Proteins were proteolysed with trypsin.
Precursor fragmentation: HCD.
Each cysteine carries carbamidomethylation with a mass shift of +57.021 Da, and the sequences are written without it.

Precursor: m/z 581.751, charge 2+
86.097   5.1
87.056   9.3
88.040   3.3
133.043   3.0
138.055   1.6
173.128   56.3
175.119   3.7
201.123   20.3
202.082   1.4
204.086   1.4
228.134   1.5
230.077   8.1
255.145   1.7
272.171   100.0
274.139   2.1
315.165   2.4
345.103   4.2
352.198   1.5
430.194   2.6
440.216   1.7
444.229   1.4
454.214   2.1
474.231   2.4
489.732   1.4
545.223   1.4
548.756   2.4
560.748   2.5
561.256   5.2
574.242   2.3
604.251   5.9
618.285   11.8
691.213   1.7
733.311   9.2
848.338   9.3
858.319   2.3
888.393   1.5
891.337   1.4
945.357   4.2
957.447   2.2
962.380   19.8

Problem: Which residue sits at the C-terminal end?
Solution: R (arginine).

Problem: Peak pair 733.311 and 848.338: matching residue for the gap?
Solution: That is a gap of 115.027, so it matches aspartate (D) (residue mass 115.027).

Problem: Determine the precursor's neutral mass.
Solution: The expression (m/z − 1.00728) × 2 evaluates to 1161.487 Da.

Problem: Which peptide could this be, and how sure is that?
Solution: SLNDDGSSDPR - 0.99

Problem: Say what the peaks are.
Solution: 272.171: y2; 173.128: a2; 201.123: b2; 962.380: y9; 618.285: y6; 87.056: Imm-N; 848.338: y8; 733.311: y7; 230.077: internal ND; 86.097: Imm-L/I; 945.357: y9-NH3; 345.103: internal NDD; 175.119: y1; 88.040: Imm-D; 430.194: b4; 474.231: y4; 315.165: b3; 255.145: y2-NH3; 228.134: internal LN; 545.223: b5; 202.082: internal ND-CO; 891.337: b9

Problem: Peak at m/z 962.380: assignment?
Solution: mz=962.380; ion=y9; description=the last 9 residues (NDDGSSDPR), charge 1+

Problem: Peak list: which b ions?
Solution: b2, b3, b4, b5 and b9.